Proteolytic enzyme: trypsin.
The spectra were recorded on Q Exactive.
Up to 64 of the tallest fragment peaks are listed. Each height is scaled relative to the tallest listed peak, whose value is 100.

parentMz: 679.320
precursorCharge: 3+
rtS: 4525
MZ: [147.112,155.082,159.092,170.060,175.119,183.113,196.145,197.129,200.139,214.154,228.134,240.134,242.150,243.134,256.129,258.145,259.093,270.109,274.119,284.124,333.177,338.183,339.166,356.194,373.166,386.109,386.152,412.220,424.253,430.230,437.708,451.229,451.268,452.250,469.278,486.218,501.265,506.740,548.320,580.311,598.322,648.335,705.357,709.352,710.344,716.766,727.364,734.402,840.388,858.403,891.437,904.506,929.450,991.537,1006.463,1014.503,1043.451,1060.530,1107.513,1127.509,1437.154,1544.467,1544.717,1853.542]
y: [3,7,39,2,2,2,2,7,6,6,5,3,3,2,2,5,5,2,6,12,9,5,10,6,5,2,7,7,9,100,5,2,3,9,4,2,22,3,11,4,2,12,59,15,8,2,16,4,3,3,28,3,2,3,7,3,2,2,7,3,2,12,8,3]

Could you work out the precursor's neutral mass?
The expression (m/z − 1.00728) × 3 evaluates to 2034.938 Da.

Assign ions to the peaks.
y1 at 147.112, int. PG at 155.082, immonium W at 159.092, int. IN-CO at 200.139, a2 at 214.154, int. IN at 228.134, b2 at 242.150, int. IE at 243.134, y2-H2O at 258.145, int. EE at 259.093, int. PGE at 284.124, y3 at 333.177, b3-H2O at 338.183, b3-NH3 at 339.166, b3 at 356.194, y4-H2O at 412.220, y4 at 430.230, y8-NH3^2 at 437.708, b4-H2O at 451.268, b4-NH3 at 452.250, b4 at 469.278, int. NIEE at 486.218, y5 at 501.265, b5-H2O at 580.311, b5 at 598.322, y6 at 648.335, y7 at 705.357, b6-H2O at 709.352, b6 at 727.364, b7-H2O at 840.388, b7 at 858.403, y8 at 891.437, y9 at 1006.463, y10 at 1107.513, b10-H2O at 1127.509

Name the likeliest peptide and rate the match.
QINIEEMATDWGFAPGEK
Probability correct: 99%

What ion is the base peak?
m/z 430.230 = y4; the last 4 residues (PGEK), charge 1+.

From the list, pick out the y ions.
y1, y3, y4, y5, y6, y7, y8, y9 and y10.